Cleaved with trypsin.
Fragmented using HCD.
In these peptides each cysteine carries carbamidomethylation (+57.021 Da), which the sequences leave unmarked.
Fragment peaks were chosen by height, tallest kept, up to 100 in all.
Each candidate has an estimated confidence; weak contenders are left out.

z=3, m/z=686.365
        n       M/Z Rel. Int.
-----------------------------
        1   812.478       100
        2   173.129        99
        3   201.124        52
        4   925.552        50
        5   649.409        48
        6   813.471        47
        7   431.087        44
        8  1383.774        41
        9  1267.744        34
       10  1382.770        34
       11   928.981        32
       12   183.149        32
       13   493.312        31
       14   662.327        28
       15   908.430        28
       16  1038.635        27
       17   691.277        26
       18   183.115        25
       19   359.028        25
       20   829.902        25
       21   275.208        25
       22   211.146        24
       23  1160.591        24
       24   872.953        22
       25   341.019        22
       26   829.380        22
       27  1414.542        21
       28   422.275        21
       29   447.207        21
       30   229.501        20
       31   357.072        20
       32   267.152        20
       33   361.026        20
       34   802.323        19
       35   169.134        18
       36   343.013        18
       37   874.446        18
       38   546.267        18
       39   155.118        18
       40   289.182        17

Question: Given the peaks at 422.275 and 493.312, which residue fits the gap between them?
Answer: Difference 71.037, in line with alanine (A) (residue mass 71.037).

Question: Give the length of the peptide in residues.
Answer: Peptide length = 19 residues.

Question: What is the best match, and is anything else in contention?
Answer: VTGGSCLDTQLIYGVAFKK
ID confidence: confident, 99%

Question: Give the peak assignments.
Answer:
173.129	a2
183.115	b2-H2O
201.124	b2
275.208	y2
422.275	y3
493.312	y4
649.409	y6
925.552	y8
928.981	y17 2+
1038.635	y9
1267.744	y11
1382.770	y12
1383.774	y12 M+1

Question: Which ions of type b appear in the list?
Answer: b2.